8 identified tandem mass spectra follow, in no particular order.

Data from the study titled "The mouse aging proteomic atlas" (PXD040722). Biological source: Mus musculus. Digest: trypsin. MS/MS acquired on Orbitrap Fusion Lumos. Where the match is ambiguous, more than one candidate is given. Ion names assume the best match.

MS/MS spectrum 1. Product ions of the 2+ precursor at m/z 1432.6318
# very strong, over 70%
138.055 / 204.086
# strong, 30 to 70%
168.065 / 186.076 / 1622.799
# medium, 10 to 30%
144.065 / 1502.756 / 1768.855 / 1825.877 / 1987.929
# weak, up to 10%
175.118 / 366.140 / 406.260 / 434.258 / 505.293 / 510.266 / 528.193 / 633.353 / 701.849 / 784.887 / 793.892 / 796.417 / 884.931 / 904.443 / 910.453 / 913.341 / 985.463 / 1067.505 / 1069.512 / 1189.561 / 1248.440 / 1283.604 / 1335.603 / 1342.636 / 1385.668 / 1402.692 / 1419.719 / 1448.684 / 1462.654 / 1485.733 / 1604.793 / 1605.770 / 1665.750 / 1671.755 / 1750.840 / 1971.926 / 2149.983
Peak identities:
y1: 175.118
y4: 510.266
b1: 434.258
b2: 505.293
b3: 633.353
b4: 796.417
b5: 910.453
a1: 406.260
oxonium HexNAc fragment: 138.055
oxonium HexNAc fragment: 144.065
oxonium HexNAc-2H2O: 168.065
oxonium HexNAc-H2O: 186.076
oxonium HexNAc: 204.086
oxonium HexHexNAc: 366.140
oxonium Hex2HexNAc: 528.193
Y1+Fuc(2+): 884.931
Y0: 1419.719
Y1: 1622.799
Y1+Fuc: 1768.855
Y2: 1825.877
Y2+Fuc: 1971.926
Y3: 1987.929
Y4: 2149.983
Best hit: [TMTpro]-EAQYN[Glycan:HexNAc4Hex3Fuc1]STFR
Estimated probability: 90%
Could also be: n/a
Calculated mass: 2863.2454 Da; Order not shown by the fragments: S6-F8

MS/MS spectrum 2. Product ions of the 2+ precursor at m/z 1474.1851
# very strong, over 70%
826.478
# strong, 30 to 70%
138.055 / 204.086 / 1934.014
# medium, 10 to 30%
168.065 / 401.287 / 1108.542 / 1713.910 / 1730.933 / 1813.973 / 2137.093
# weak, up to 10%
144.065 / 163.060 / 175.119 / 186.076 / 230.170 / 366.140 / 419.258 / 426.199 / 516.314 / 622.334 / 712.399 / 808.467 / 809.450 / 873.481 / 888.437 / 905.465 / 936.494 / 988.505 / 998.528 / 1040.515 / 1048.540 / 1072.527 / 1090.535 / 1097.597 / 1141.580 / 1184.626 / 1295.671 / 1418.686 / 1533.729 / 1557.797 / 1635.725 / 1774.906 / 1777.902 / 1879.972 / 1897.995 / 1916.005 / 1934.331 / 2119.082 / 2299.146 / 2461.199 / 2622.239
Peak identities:
y1: 175.119
y3: 401.287
y4: 516.314
y7: 826.478
y9: 998.528
y10: 1097.597
y11: 1184.626
b1: 419.258
b6: 905.465
y6-NH3: 712.399
y7-H2O: 808.467
y7-NH3: 809.450
y12-NH3: 1295.671
b6-NH3: 888.437
oxonium HexNAc fragment: 138.055
oxonium HexNAc fragment: 144.065
oxonium HexNAc-2H2O: 168.065
oxonium HexNAc-H2O: 186.076
oxonium HexNAc: 204.086
oxonium HexHexNAc: 366.140
Y0: 1730.933
Y1: 1934.014
Y2: 2137.093
Y3: 2299.146
Y4: 2461.199
int DPNV: 426.199
Best hit: [TMTpro]-N[Glycan:HexNAc2Hex5]QSVGDPNVDLIR
Estimated probability: 90%
Could also be: n/a
Calculated mass: 2946.3512 Da; Order not shown by the fragments: G5-D6, P7-V9

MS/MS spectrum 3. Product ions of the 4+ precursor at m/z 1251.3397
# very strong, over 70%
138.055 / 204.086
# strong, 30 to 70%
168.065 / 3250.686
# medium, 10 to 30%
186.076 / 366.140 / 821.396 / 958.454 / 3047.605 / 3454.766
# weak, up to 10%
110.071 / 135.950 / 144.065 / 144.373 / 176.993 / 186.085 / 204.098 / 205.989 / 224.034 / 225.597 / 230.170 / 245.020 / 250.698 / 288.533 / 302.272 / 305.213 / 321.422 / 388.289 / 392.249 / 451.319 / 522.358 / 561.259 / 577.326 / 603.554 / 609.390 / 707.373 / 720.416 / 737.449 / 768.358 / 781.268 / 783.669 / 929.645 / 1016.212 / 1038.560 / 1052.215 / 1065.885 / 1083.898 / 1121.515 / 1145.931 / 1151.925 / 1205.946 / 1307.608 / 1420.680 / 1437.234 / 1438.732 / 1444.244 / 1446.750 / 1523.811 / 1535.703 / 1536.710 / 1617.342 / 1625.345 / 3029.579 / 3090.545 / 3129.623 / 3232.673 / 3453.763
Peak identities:
y1: 451.319
y2: 522.358
y3: 609.390
y4: 737.449
b1: 392.249
b3: 577.326
b5: 821.396
b6: 958.454
b7: 1121.515
b7(2+): 561.259
b8: 1307.608
b9: 1420.680
b10: 1535.703
b10(2+): 768.358
y4-NH3: 720.416
oxonium HexNAc fragment: 138.055
oxonium HexNAc fragment: 144.065
oxonium HexNAc-2H2O: 168.065
oxonium HexNAc-H2O: 186.076
oxonium HexNAc: 204.086
oxonium HexHexNAc: 366.140
Y0(3+): 1016.212
Y1(3+): 1083.898
Y0(2+): 1523.811
Y1(2+): 1625.345
imm. H: 110.071
tag ion: 305.213
Best hit: [TMTpro]-SGQEDHYWLDVEK[TMTpro]NQSAK[TMTpro] carrying about 1956 Da of N-glycan of unsettled composition
Estimated probability: 90%
Could also be: n/a

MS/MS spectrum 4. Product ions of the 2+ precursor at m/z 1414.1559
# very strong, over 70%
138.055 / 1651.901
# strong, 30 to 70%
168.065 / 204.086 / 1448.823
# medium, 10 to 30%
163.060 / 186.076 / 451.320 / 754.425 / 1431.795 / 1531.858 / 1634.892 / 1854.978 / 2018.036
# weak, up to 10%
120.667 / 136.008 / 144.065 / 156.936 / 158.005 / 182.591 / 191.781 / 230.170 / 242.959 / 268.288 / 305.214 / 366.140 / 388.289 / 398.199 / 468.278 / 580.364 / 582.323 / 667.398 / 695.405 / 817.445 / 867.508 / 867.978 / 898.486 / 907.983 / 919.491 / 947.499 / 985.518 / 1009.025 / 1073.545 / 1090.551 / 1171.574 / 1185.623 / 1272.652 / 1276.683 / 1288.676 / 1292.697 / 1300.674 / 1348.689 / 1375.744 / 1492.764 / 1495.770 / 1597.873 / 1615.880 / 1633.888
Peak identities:
y1: 451.320
y2: 580.364
y3: 667.398
y4: 754.425
y5: 867.508
b1: 468.278
b2: 582.323
b3: 695.405
oxonium HexNAc fragment: 138.055
oxonium HexNAc fragment: 144.065
oxonium HexNAc-2H2O: 168.065
oxonium HexNAc-H2O: 186.076
oxonium HexNAc: 204.086
oxonium HexHexNAc: 366.140
Y3(2+): 1009.025
Y0: 1448.823
Y1: 1651.901
Y2: 1854.978
tag ion: 305.214
Best hit: [TMTpro]-YN[Glycan:HexNAc2Hex6]ISSEK[TMTpro]
Estimated probability: 90%
Could also be: n/a
Calculated mass: 2826.2925 Da; Order not shown by the fragments: none

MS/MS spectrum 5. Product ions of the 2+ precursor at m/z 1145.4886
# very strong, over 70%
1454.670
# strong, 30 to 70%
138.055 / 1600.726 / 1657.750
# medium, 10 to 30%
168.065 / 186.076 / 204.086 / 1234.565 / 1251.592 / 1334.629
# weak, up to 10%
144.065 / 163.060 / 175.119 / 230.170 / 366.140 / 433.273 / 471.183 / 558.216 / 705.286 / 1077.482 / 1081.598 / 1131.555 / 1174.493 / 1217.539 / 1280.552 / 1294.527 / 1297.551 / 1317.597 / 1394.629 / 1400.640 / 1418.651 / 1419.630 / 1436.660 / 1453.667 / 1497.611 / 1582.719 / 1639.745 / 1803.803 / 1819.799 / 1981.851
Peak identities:
y1: 175.119
y3: 471.183
y4: 558.216
y5: 705.286
b1: 433.273
b6: 1077.482
oxonium HexNAc fragment: 138.055
oxonium HexNAc fragment: 144.065
oxonium HexNAc-2H2O: 168.065
oxonium HexNAc-H2O: 186.076
oxonium HexNAc: 204.086
oxonium HexHexNAc: 366.140
Y0: 1251.592
Y1: 1454.670
Y1+Fuc: 1600.726
Y2: 1657.750
Y2+Fuc: 1803.803
Y3: 1819.799
Y4: 1981.851
Best hit: [+304.2071]-QN[+1038.3751]FSFC[+45.9877]R
Estimated probability: 90%
Could also be: n/a

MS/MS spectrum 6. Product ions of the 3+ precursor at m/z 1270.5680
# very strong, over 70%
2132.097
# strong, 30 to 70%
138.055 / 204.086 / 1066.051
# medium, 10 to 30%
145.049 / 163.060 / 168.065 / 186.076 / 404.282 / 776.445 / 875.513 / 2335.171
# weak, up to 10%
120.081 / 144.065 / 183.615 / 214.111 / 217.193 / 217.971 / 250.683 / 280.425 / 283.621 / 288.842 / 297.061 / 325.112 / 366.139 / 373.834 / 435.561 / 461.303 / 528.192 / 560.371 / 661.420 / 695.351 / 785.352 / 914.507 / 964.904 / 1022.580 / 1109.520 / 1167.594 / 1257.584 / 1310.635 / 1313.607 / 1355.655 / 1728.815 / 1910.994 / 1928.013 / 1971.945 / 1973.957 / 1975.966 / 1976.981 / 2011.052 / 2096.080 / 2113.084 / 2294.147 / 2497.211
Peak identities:
y6: 695.351
b1: 404.282
b2: 461.303
b3: 560.371
b4: 661.420
b5: 776.445
b6: 875.513
b7: 1022.580
oxonium HexNAc fragment: 138.055
oxonium HexNAc fragment: 144.065
oxonium HexNAc-2H2O: 168.065
oxonium HexNAc-H2O: 186.076
oxonium HexNAc: 204.086
oxonium HexHexNAc: 366.139
oxonium Hex2HexNAc: 528.192
Y1(2+): 1066.051
Y2(2+): 1167.594
Y0: 1928.013
imm. F: 120.081
Best hit: [TMTpro]-VGVTDVFPNGTQFSR plus an N-glycan near 1882 Da; its composition is open
Estimated probability: 90%
Could also be: n/a

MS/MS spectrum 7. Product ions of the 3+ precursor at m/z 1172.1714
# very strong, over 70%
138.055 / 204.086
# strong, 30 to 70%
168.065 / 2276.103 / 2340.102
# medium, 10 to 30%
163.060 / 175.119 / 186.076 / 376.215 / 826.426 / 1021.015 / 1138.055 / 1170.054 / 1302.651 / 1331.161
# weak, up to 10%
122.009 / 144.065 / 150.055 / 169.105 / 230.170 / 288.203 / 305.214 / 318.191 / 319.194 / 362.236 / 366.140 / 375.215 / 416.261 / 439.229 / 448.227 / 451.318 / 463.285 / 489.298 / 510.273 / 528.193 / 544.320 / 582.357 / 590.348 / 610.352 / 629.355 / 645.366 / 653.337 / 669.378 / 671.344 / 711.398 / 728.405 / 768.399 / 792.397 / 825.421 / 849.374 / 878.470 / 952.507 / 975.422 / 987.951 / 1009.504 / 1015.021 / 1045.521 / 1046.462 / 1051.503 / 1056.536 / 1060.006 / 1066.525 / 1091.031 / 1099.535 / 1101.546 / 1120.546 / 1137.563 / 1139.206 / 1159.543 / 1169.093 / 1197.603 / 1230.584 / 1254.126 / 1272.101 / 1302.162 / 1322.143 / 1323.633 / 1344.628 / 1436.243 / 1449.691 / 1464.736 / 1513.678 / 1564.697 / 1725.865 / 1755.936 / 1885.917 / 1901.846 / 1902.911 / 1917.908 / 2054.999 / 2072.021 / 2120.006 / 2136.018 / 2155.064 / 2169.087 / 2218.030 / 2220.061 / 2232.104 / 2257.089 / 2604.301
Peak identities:
y1: 175.119
y2: 288.203
y3: 416.261
y4: 544.320
y5: 645.366
y6: 792.397
b1: 362.236
b2: 463.285
b3: 610.352
b4: 711.398
b5: 826.426
b6: 975.422
b7: 1046.462
b8: 1159.543
b9: 1230.584
b10: 1344.628
y6-CH4SO: 728.405
a3: 582.357
oxonium HexNAc fragment: 138.055
oxonium HexNAc fragment: 144.065
oxonium HexNAc-2H2O: 168.065
oxonium HexNAc-H2O: 186.076
oxonium HexNAc: 204.086
oxonium HexHexNAc: 366.140
oxonium Hex2HexNAc: 528.193
Y1(2+): 1170.054
Y0: 2136.018
tag ion: 305.214
Best hit: [+304.2071]-GTFTDC[+45.9877]ALAN[+1378.4757]M[+15.9949]TQQIR
Estimated probability: 90%
Could also be: n/a

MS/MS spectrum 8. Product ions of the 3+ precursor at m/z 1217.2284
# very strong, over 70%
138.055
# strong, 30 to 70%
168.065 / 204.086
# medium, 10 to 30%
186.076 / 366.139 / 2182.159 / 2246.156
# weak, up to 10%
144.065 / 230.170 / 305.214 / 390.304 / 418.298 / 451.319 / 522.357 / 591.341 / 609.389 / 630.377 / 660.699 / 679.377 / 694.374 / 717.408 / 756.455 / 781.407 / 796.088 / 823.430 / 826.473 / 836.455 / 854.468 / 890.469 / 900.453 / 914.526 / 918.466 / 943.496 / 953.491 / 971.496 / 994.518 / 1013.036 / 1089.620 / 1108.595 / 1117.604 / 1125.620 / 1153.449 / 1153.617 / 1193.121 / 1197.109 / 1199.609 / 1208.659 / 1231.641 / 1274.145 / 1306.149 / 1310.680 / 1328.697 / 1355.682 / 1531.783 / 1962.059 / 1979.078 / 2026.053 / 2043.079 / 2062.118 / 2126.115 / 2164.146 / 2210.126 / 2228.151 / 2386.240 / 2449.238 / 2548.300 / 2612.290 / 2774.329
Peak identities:
y1: 451.319
y2: 522.357
y3: 609.389
y4: 756.455
y6: 914.526
y8: 1125.620
b1: 418.298
b3: 694.374
b4: 781.407
b5: 918.466
y8-NH3: 1108.595
b3-CH4SO: 630.377
b4-CH4SO: 717.408
b5-CH4SO: 854.468
b5-H2O: 900.453
a1: 390.304
a5: 890.469
oxonium HexNAc fragment: 138.055
oxonium HexNAc fragment: 144.065
oxonium HexNAc-2H2O: 168.065
oxonium HexNAc-H2O: 186.076
oxonium HexNAc: 204.086
oxonium HexHexNAc: 366.139
Y3(2+): 1306.149
Y0: 2043.079
Y1: 2246.156
Y2: 2449.238
tag ion: 305.214
Best hit: [TMTpro]-IM[Oxidation]ESHPNGTFSAK[TMTpro] carrying about 1607 Da of N-glycan of unsettled composition
Estimated probability: 90%
Could also be: n/a